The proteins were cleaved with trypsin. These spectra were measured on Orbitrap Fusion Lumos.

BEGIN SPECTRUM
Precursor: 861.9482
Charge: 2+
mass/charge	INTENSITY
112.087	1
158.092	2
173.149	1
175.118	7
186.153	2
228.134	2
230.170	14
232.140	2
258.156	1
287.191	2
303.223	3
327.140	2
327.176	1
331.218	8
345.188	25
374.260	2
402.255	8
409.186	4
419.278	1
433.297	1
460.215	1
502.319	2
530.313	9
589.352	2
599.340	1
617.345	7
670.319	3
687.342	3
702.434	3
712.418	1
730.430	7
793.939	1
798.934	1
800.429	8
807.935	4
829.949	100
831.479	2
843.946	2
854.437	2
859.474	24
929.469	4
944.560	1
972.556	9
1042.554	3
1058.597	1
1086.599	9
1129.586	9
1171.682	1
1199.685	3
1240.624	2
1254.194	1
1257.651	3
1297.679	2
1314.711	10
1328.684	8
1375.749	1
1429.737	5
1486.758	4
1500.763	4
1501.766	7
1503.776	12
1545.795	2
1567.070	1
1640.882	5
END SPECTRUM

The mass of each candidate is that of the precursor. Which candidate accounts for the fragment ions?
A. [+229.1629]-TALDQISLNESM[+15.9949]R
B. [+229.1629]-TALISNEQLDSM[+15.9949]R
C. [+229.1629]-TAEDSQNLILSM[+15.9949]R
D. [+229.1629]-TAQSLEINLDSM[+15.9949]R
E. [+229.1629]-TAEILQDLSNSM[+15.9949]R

D, sequence [+229.1629]-TAQSLEINLDSM[+15.9949]R. Matched b and y ion counts: 5 for A, 7 for B, 5 for C, 12 for D and 5 for E.

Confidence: near certain
Peak assignments: 112.087 [immonium R-NH3]; 158.092 [y1-NH3]; 175.118 [y1]; 230.170 [intact tag]; 258.156 [y2-CH4SO]; 303.223 [a1]; 331.218 [b1]; 345.188 [y3-CH4SO]; 374.260 [a2]; 402.255 [b2]; 409.186 [y3]; 460.215 [y4-CH4SO]; 502.319 [a3]; 530.313 [b3]; 589.352 [a4]; 599.340 [b4-H2O]; 617.345 [b4]; 687.342 [y6-CH4SO]; 702.434 [a5]; 712.418 [b5-H2O]; 730.430 [b5]; 800.429 [y7-CH4SO]; 829.949 [parent-CH4SO^2]; 831.479 [a6]; 859.474 [b6]; 929.469 [y8-CH4SO]; 944.560 [a7]; 972.556 [b7]; 1042.554 [y9-CH4SO]; 1058.597 [a8]; 1086.599 [b8]; 1129.586 [y10-CH4SO]; 1171.682 [a9]; 1199.685 [b9]; 1257.651 [y11-CH4SO]; 1297.679 [b10-NH3]; 1314.711 [b10]; 1328.684 [y12-CH4SO]